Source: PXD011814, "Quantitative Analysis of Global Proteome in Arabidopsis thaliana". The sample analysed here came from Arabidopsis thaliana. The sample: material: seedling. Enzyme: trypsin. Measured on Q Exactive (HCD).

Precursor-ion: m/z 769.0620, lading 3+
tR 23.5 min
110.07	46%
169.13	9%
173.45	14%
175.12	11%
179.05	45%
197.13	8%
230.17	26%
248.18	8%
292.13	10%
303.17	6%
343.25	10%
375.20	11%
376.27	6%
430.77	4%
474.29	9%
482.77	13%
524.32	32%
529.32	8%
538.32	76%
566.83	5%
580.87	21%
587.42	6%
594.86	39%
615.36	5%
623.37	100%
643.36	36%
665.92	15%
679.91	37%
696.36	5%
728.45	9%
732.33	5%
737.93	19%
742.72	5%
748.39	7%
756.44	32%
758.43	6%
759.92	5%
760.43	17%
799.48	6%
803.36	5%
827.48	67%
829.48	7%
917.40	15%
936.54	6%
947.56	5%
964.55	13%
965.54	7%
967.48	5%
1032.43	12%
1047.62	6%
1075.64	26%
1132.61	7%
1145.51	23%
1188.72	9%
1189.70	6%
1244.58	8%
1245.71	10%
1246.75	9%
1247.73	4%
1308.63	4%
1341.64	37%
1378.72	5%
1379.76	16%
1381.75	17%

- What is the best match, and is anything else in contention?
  {"[+229.1629]-GLENLAHPVLDNAQNDAER": "98%"}

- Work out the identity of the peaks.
  Imm-H 110.07 | y1+ 175.12 | cleaved tag 230.17 | y3+ 375.20 | b7++ 482.77 | b3+ 529.32 | b4+ 643.36 | a5+ 728.45 | y6+ 732.33 | b5+ 756.44 | y7+ 803.36 | b6+ 827.48 | y8+ 917.40 | a7+ 936.54 | b7+ 964.55 | y9+ 1032.43 | y10+ 1145.51 | y11+ 1244.58 | y12+ 1341.64

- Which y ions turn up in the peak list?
  y1, y3, y6, y7, y8, y9, y10, y11 and y12.

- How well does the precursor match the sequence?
  Computed m/z 769.0627, giving -0.8 ppm error.

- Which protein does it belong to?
  Glutamate NMDA receptor subunit epsilon-1, putative (DUF3598) (BFA1, F4J1U2), residues 239 to 257 (shared; other genes: 3).

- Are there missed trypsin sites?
  None present.